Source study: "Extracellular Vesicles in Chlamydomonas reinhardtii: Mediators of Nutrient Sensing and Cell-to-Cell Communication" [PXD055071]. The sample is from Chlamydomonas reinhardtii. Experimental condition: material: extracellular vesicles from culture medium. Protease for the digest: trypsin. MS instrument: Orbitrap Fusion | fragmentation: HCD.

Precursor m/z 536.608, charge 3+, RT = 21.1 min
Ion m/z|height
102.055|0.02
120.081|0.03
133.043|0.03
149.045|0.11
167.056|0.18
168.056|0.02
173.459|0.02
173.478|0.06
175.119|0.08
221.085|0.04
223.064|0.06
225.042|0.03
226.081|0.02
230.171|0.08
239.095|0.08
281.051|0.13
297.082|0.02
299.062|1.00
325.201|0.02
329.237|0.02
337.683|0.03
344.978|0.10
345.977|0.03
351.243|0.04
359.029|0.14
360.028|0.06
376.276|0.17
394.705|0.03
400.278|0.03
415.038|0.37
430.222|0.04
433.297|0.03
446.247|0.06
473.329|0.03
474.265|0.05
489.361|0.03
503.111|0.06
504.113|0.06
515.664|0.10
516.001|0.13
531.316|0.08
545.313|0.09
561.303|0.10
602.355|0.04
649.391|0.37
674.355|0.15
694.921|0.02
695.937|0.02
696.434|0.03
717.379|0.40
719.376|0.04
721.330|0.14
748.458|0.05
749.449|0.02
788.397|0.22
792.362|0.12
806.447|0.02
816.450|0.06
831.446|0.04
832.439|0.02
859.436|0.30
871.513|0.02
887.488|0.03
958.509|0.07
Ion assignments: 102.06 [E immonium], 133.04 [C(cam) immonium], 175.12 [y1+], 230.17 [intact tag], 329.24 [b1+], 400.28 [b2+], 474.27 [y4+], 531.32 [b3+], 561.30 [y5+], 602.36 [b4+], 717.38 [b5+], 721.33 [y6+], 792.36 [y7+], 816.45 [b6+], 887.49 [b7+]
Match: [+229.1629]-VAMADVAC[+57.0215]SGLER
Reliability: secure, 99%
Intensity explained: 21% | Cleavages seen: 10 of 12 | Species: Chlamydomonas reinhardtii | Residues whose order the peaks leave open: G10-E12
Likely interfering peptide: [+229.1629]-TDVENAVLC[+57.0215]K[+229.1629], charge 3, m/z 536.30; its peaks: 376.28 [y1+], 446.25 [b2+], 545.31 [b3+], 649.39 [y3+], 674.36 [b4+], 748.46 [y4+], 788.40 [b5+], 859.44 [b6+], 958.51 [b7+]